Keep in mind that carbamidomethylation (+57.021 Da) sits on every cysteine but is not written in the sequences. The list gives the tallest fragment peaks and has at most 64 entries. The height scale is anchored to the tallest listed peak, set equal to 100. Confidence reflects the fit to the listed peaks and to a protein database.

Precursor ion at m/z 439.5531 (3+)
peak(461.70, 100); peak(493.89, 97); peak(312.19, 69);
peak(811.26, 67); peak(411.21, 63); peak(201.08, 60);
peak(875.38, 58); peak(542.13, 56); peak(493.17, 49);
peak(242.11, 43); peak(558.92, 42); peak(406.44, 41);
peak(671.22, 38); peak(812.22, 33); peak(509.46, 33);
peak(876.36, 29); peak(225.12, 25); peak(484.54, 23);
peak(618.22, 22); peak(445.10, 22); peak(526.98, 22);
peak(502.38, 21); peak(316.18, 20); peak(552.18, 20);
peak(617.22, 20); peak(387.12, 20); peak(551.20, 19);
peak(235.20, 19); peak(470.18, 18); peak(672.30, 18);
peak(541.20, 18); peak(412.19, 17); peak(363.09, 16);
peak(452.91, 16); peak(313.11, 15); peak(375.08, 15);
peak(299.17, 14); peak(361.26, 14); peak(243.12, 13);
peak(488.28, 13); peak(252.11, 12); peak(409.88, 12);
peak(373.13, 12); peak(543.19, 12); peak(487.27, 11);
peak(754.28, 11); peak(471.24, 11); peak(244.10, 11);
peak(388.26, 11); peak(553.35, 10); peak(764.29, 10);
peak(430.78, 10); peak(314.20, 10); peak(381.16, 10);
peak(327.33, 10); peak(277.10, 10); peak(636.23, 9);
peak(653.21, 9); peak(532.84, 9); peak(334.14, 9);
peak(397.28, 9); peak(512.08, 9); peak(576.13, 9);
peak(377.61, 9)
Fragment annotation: b2 = 201.08 | y2 = 312.19 | y6 2+ = 409.88 | y3 = 411.21 | y3 iso1 = 412.19 | y8 2+ = 502.38 | y4 = 542.13 | y4 iso1 = 543.19 | y9 2+ = 558.92 | y5 = 671.22 | y5 iso1 = 672.30 | y7 = 875.38 | y7 iso1 = 876.36
Hits:
1) SLLQGM(ox)EMVHR (0.98)
Modifications: oxidation on M6; Formula: C54H93N17O17S2; Mass error: -0.2 ppm; Bonds covered: 8 of 10; Source protein: Protein GrpE (grpE, P15874); Order taken from the database: S1-L2, H10-R11

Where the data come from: In terms of species, the sample is from Bacillus subtilis subsp. subtilis NCIB 3610 = ATCC 6051 = DSM 10. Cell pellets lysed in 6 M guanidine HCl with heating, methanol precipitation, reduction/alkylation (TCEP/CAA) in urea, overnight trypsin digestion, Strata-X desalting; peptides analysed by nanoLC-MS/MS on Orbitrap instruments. Experimental condition: strain: NCIB 3610; material: pellicle biofilm cells; time: 32 h. The proteins had been digested by trypsin. Precursors were fragmented using HCD. Fragment m/z values are accurate only to about 0.5.